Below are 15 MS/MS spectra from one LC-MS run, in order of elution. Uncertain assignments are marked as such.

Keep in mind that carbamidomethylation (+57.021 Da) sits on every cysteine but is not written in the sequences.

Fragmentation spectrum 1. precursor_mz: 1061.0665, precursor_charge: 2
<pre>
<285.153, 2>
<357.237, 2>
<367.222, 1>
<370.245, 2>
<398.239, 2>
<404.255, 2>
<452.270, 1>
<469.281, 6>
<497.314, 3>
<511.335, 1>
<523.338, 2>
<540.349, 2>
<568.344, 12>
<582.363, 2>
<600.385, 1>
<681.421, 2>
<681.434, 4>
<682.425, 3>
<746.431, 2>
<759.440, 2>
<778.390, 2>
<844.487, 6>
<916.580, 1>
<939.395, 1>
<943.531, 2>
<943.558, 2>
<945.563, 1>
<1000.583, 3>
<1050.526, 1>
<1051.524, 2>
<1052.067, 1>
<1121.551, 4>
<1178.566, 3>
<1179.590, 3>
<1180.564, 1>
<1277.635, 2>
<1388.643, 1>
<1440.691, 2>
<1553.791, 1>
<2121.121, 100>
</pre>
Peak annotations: y_3 (404.255) | y_9 (1050.526) | y_10 (1121.551) | y_11 (1178.566) | y_12 (1277.635) | y_13 (1440.691) | y_14 (1553.791) | b_5 (398.239) | b_6 (469.281) | b_7 (568.344) | b_8 (681.434) | b_9 (844.487) | b_10 (943.558) | b_11 (1000.583) | a_5 (370.245) | a_7 (540.349) | p-H2O++ (1052.067) | p (2121.121) | int AGGV (285.153) | y_9 isotope (1051.524)
Rank 1: LAGGVAVLYVGAASEVEMKEK (90%)
Modified residues: none; Mass error: -0.1 ppm

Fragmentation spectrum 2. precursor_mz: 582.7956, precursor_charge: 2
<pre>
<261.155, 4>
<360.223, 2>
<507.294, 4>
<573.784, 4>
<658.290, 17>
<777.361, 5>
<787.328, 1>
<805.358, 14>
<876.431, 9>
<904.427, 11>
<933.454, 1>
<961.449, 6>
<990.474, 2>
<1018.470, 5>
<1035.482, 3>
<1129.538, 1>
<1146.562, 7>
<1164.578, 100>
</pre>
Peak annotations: y_3 (261.155) | y_4 (360.223) | y_5 (507.294) | b_6 (658.290) | b_7 (805.358) | b_8 (904.427) | b_9 (961.449) | b_10 (1018.470) | a_7 (777.361) | a_8 (876.431) | a_9 (933.454) | a_10 (990.474) | p-H2O++ (573.784) | p (1164.578)
Rank 1: ASNRNDFVGGK (99%)
Modified residues: none; Mass error: +7.1 ppm

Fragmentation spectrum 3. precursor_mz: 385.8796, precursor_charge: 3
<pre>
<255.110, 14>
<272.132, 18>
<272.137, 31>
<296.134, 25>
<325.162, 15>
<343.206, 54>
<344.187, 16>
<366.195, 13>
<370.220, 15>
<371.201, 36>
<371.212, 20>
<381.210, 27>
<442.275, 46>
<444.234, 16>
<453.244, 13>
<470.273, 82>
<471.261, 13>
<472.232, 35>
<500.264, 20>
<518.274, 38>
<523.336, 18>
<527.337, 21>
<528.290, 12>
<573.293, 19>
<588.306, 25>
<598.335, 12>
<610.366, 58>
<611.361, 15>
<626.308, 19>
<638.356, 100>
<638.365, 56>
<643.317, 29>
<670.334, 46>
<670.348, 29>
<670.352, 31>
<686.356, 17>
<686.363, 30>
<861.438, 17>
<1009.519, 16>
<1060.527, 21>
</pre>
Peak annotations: -
Rank 1: unidentified

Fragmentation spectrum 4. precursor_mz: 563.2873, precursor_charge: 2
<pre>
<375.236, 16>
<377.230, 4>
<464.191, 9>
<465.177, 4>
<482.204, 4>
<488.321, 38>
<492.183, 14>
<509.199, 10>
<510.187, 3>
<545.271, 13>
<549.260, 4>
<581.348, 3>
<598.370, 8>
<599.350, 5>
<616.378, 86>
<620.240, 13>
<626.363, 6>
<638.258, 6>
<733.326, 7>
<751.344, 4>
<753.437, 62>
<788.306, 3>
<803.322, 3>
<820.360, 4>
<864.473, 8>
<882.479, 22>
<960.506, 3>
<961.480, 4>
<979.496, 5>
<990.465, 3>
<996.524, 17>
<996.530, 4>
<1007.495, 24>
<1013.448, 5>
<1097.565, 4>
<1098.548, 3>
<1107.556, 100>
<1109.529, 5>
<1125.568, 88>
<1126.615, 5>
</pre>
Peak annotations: -
Rank 1: not identified

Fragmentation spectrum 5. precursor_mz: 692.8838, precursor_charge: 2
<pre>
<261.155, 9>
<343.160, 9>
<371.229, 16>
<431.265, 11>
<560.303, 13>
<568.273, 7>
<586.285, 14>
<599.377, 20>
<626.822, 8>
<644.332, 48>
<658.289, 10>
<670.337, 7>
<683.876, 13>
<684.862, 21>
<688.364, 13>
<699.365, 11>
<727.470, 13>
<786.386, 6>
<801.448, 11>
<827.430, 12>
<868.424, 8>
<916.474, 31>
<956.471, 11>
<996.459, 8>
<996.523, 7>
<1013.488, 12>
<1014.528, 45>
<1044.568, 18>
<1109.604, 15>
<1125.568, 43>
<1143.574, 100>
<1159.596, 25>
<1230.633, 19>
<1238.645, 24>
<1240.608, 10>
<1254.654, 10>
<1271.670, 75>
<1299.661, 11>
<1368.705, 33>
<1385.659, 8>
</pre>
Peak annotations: -
Rank 1: unassigned
Part of the spectrum fits: VGADKDLQEGINK, 2+, precursor 693.87. Ions: y_2 (261.155) | b_4 (343.160) | y_4 (431.265) | y_5 (560.303) | b_6 (586.285) | y_6 (688.364) | b_7 (699.365) | y_7 (801.448) | b_8 (827.430) | y_8 (916.474) | b_9 (956.471) | b_10 (1013.488) | y_9 (1044.568) | y_10 (1159.596) | y_11 (1230.633) | b_12 (1240.608)

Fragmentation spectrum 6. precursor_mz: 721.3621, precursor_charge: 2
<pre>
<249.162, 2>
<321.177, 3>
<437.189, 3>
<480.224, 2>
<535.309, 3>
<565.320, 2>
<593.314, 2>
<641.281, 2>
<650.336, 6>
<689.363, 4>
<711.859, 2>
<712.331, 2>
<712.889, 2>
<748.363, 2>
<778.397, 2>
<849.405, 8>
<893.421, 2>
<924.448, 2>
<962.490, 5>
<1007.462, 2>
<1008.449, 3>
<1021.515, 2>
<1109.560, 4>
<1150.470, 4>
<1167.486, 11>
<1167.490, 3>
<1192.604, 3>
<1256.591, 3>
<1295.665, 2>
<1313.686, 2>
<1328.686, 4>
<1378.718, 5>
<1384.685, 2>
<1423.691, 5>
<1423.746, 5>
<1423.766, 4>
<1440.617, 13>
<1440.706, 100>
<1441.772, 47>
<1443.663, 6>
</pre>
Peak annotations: y_7 (748.363) | y_8 (849.405) | y_9 (962.490) | y_10 (1109.560) | y_11 (1256.591) | y_12 (1384.685) | b_4 (480.224) | b_5 (593.314) | a_5 (565.320) | p-CH4SO++ (689.363)
Rank 1: GKM[Oxidation]FITDVSNASR (90%)
Modified residues: oxidation on M3; Mass error: +4.5 ppm
Probable co-eluting peptide: YICDNQDTISSK, 2+, precursor 722.32. Ions: y_3 (321.177) | y_5 (535.309) | y_6 (650.336) | y_7 (778.397) | y_9 (1007.462) | y_10 (1167.490)

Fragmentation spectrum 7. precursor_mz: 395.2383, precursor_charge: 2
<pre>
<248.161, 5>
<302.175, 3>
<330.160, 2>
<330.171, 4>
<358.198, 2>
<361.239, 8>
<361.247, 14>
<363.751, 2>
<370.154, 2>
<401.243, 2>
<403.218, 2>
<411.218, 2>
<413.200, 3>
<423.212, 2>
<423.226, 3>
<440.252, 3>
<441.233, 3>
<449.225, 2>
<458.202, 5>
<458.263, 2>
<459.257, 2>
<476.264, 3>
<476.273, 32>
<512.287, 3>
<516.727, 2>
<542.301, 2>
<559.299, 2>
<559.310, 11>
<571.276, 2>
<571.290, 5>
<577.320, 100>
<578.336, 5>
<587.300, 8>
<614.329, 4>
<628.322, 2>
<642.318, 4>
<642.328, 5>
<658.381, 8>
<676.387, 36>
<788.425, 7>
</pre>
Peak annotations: y_2 (248.161) | y_3 (361.247) | y_4 (476.273) | y_5 (577.320) | y_6 (676.387) | y_4-H2O (458.263) | y_5-H2O (559.310) | y_6-H2O (658.381)
Rank 1: LVTDLTK (95%)
Modified residues: none; Mass error: -2.9 ppm

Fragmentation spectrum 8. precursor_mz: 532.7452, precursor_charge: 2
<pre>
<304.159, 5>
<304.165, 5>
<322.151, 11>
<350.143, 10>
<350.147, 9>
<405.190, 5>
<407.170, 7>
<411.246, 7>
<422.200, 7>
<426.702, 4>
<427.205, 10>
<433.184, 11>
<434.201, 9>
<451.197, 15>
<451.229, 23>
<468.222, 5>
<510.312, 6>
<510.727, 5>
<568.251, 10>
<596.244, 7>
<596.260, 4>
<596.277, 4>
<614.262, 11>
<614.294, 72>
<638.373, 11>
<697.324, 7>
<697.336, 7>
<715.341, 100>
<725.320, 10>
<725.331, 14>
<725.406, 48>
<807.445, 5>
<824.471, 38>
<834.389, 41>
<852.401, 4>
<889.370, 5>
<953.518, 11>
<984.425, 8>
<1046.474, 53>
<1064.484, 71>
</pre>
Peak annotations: -
Rank 1: unknown

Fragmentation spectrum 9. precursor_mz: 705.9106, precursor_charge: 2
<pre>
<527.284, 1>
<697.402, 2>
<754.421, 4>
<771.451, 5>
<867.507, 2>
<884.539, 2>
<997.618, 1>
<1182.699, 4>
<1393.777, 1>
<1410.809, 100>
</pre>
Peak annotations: y_11 (1182.699) | p-NH3++ (697.402) | p (1410.809)
Rank 1: VEKAAKPSPQSLR (45%)

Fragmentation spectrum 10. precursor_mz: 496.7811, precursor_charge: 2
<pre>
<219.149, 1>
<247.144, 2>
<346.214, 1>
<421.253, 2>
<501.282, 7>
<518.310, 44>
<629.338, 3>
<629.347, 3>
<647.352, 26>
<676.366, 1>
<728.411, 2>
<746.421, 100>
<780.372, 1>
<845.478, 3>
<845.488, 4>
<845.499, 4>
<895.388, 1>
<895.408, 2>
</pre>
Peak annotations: -
Rank 1: no reliable match

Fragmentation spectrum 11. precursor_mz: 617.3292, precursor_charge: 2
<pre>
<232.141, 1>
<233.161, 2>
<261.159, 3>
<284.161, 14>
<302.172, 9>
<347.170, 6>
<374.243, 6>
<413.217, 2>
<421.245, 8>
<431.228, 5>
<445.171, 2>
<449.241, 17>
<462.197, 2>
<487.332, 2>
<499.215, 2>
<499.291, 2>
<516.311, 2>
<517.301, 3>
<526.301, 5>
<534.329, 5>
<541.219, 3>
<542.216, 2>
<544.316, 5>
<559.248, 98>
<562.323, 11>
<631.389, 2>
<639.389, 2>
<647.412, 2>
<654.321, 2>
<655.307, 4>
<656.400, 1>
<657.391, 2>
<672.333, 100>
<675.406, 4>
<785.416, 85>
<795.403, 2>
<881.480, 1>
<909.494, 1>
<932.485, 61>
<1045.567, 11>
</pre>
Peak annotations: -
Rank 1: unidentified

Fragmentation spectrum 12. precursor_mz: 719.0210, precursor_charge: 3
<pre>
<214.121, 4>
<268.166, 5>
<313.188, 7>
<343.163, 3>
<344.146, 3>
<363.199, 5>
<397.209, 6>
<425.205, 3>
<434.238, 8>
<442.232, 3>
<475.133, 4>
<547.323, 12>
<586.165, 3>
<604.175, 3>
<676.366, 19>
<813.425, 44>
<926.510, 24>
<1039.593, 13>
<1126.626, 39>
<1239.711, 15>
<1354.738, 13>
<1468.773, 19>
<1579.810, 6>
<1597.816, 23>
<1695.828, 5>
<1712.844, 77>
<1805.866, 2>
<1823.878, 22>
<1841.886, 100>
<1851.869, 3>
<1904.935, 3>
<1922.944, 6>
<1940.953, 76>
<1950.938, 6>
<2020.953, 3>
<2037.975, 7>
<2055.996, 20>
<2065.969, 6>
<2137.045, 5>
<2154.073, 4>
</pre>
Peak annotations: -
Rank 1: unknown

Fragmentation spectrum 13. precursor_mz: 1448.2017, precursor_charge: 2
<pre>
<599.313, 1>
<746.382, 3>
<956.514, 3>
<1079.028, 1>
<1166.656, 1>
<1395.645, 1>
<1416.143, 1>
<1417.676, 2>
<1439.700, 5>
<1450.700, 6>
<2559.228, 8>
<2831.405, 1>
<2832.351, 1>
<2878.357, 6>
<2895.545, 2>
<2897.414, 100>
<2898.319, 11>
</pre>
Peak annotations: -
Rank 1: unidentified

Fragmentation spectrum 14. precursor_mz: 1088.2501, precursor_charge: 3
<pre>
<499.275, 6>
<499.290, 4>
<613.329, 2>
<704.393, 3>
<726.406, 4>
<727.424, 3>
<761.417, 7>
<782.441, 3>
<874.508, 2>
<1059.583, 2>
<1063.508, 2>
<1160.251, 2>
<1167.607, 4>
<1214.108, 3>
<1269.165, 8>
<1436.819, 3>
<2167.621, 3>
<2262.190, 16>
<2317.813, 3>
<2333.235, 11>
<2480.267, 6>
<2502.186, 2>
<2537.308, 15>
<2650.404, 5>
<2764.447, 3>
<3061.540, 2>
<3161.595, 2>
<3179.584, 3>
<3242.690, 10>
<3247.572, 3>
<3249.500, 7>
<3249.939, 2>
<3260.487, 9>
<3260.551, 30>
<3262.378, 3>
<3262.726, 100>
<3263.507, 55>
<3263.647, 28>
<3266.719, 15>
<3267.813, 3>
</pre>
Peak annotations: y_8++ (499.275) | y_12 (1436.819) | y_20 (2262.190) | y_21 (2333.235) | y_22 (2480.267) | y_23 (2537.308) | y_23++ (1269.165) | y_24 (2650.404) | y_25 (2764.447) | b_5 (499.290) | b_6 (613.329) | b_7 (726.406) | y_28-NH3 (3061.540) | b_12-H2O (1167.607) | p (3262.726)
Rank 1: AIINSNLGFAPSNNGENIILNVPPLTEERR (90%)
Modified residues: none; Mass error: +5.5 ppm

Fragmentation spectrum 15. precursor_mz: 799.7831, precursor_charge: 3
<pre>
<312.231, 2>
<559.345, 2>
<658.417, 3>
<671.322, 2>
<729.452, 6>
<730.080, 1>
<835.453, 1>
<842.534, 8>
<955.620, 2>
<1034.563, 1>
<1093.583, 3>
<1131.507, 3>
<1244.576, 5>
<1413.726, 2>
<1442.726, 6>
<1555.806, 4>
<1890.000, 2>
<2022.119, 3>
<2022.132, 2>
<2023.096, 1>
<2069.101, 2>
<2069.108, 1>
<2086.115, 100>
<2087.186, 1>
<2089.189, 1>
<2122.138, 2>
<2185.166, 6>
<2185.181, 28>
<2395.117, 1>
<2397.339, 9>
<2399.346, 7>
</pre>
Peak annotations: y_5 (559.345) | y_6 (658.417) | y_7 (729.452) | y_8 (842.534) | y_9 (955.620) | y_17 (1890.000) | y_19 (2086.115) | y_20 (2185.181) | b_3 (312.231) | b_13 (1442.726) | b_14 (1555.806) | y_19-CH4SO (2022.119) | y_19-NH3 (2069.101) | y_19-H2O++ (1034.563) | p (2397.339)
Rank 1: VLVPVM[Oxidation]DSKAEEQILAVADLIK (90%)
Modified residues: oxidation on M6; Mass error: +1.6 ppm

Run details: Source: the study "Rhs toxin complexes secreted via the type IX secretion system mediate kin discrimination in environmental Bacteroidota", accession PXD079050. The biological source of the sample is Chryseobacterium nematophagum. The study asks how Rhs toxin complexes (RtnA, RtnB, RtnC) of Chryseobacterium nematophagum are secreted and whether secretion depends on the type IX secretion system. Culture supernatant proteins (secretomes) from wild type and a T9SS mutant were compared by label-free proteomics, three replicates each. Sample details: material: culture supernatant (secreted proteins); time: overnight culture; extract: TCA precipitation. The proteins were cleaved with trypsin. Spectrometer: timsTOF HT.